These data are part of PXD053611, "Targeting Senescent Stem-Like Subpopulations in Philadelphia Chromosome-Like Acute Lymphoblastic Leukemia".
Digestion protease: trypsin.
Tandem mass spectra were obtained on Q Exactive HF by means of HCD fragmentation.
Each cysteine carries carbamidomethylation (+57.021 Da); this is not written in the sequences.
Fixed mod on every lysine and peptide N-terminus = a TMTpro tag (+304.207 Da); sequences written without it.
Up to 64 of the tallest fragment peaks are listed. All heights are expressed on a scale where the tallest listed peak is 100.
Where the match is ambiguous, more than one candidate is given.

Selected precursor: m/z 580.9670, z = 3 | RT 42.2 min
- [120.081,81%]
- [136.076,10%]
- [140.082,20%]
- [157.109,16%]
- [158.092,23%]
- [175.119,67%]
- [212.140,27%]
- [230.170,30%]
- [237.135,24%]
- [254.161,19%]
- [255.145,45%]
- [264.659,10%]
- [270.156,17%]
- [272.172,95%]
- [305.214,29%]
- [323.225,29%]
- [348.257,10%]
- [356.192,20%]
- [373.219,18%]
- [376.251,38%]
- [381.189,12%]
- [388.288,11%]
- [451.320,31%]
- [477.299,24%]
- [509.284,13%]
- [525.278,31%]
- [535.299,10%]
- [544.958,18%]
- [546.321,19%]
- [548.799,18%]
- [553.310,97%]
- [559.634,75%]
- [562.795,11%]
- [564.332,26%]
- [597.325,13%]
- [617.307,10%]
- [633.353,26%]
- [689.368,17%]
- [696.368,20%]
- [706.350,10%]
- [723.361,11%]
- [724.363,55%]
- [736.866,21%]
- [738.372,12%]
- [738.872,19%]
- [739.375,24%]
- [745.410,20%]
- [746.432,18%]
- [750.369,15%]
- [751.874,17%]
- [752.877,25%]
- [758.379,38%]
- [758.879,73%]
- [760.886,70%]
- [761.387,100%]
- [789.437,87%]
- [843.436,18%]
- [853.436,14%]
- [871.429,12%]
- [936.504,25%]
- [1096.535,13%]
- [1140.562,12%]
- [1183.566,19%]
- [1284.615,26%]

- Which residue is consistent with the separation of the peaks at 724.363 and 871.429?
  The step is 147.066; phenylalanine (F) has residue mass 147.068 and matches it.

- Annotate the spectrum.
  y1 175.119, y2 272.172, y3 373.219, y5 617.307, b1 376.251, b2 477.299, b3 564.332, b4 724.363, b5 871.429, b7^2 562.795, y1-18 157.109, y1-17 158.092, y2-18 254.161, y2-17 255.145, y3-17 356.192, y5-64 553.310, b3-18 546.321, b4-18 706.350, a1 348.257, a4 696.368, a5 843.436, prec-64^3 559.634, immonium F 120.081, cleaved tag 305.214

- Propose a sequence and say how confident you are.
  ATSCFPRPM[+15.9949]TPR (high)

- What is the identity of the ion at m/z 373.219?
  Peak m/z 373.219 -> y3: the last 3 residues (TPR), charge 1+.

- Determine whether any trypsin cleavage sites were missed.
  No site was missed.